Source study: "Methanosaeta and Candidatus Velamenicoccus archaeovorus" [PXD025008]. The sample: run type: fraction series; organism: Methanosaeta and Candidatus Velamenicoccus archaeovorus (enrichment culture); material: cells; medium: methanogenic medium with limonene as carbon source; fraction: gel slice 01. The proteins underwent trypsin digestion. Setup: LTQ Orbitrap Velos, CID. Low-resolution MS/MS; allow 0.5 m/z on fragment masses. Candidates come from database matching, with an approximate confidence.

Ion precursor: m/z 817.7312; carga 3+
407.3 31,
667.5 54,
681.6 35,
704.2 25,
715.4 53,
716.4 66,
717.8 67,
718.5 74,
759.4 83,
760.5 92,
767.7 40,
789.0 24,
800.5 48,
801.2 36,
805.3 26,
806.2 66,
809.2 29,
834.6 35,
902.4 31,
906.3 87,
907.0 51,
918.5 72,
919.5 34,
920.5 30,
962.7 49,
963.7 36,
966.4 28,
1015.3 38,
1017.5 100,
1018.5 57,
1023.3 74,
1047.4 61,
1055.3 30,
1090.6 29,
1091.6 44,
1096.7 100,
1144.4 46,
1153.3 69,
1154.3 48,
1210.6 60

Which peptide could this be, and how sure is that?
1. YGSSHSDAIVTQDQQNAELFLK: 99%

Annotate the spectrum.
* 407.3 = y3
* 834.6 = y7
* 962.7 = y8
* 1090.6 = y9
* 667.5 = y11 2+
* 717.8 = y12 2+
* 767.7 = y13 2+
* 805.3 = b8
* 918.5 = b9
* 1017.5 = b10
* 681.6 = b13 2+
* 809.2 = b15 2+
* 966.4 = b18 2+
* 1023.3 = b19 2+
* 1096.7 = b20 2+
* 1153.3 = b21 2+
* 919.5 = b9 13C
* 963.7 = y8 13C
* 1018.5 = b10 13C

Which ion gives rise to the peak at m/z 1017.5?
Peak m/z 1017.5 -> b10: the first 10 residues (YGSSHSDAIV), charge 1+.

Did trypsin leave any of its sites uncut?
No site was missed.